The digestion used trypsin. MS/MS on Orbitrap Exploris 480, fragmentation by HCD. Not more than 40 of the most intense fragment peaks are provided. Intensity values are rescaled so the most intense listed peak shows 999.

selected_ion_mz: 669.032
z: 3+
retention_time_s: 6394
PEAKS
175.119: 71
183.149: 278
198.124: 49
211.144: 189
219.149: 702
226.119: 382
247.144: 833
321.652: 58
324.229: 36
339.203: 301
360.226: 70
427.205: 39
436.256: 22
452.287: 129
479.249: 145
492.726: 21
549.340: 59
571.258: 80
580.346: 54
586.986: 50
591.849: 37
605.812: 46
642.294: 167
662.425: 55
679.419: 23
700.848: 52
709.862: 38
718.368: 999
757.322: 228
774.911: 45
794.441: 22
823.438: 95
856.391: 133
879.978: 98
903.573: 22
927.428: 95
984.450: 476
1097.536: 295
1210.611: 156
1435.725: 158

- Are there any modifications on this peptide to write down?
  Modifications to report: none.

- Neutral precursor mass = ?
  The expression (m/z − 1.00728) × 3 evaluates to 2004.074 Da.

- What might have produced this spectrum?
  FVLPIPQILGAVDAGSHDR
Confidence in the match: 0.99
Competing matches: none in contention

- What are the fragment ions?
  y14++ = 718.368; b2 = 247.144; a2 = 219.149; y10 = 984.450; internal PQ = 226.119; internal IPQ = 339.203; y11 = 1097.536; internal LP-CO = 183.149; y7 = 757.322; internal LP = 211.144; y6 = 642.294; y14 = 1435.725; y12 = 1210.611; y8 = 856.391; internal IPQI = 452.287; y17++ = 879.978; y9 = 927.428; y16++ = 823.438; y5 = 571.258; y1 = 175.119; b3 = 360.226; internal PIPQI = 549.340; y6++ = 321.652; internal PIPQIL = 662.425; internal PQILGA = 580.346; y17+++ = 586.986; internal PQ-CO = 198.124; y12++ = 605.812; y15++ = 774.911; y3 = 427.205; y14-NH3++ = 709.862; internal LPI = 324.229; internal PIPQ = 436.256; y10++ = 492.726